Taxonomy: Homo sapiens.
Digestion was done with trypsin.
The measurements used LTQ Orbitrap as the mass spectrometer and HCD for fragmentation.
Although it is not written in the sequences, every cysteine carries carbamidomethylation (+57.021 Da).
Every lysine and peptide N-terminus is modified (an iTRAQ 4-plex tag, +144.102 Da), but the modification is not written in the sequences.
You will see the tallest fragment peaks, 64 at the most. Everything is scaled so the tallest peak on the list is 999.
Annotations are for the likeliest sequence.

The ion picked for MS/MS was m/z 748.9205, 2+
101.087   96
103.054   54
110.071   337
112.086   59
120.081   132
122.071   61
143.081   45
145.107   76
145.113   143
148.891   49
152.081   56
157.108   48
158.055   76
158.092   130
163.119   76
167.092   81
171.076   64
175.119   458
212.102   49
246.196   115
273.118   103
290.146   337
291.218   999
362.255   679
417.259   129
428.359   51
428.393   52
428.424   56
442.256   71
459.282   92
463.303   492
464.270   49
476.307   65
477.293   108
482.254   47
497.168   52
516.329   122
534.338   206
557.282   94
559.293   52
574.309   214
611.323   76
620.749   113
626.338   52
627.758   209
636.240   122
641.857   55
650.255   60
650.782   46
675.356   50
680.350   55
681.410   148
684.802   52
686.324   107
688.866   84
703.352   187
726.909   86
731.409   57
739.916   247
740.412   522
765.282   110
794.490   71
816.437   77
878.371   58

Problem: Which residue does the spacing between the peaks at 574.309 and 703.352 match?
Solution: The spacing comes out at 129.043. That corresponds to glutamate (E), residue mass 129.043.

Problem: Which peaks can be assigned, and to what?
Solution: 112.09 -> imm. R-NH3 | 120.08 -> imm. F | 291.22 -> y_1 | 362.26 -> y_2 | 442.26 -> b_3-NH3 | 459.28 -> b_3 | 463.30 -> y_3 | 482.25 -> b_7^2 | 516.33 -> y_4-H2O | 534.34 -> y_4 | 557.28 -> b_4-NH3 | 559.29 -> b_9-H2O^2 | 574.31 -> b_4 | 675.36 -> a_5 | 681.41 -> y_5 | 686.32 -> b_5-NH3 | 703.35 -> b_5 | 739.92 -> precursor-H2O^2 | 740.41 -> precursor-NH3^2 | 794.49 -> y_6 | 816.44 -> b_6

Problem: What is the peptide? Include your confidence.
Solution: ASRDEIFATAK [0.99]

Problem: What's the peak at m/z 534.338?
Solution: That's y_4 at m/z 534.338, in other words the last 4 residues (ATAK), charge 1+.

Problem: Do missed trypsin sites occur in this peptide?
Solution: Total missed: 1 (after R3).

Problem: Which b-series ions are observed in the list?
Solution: b3, b4, b5, b6 and b7.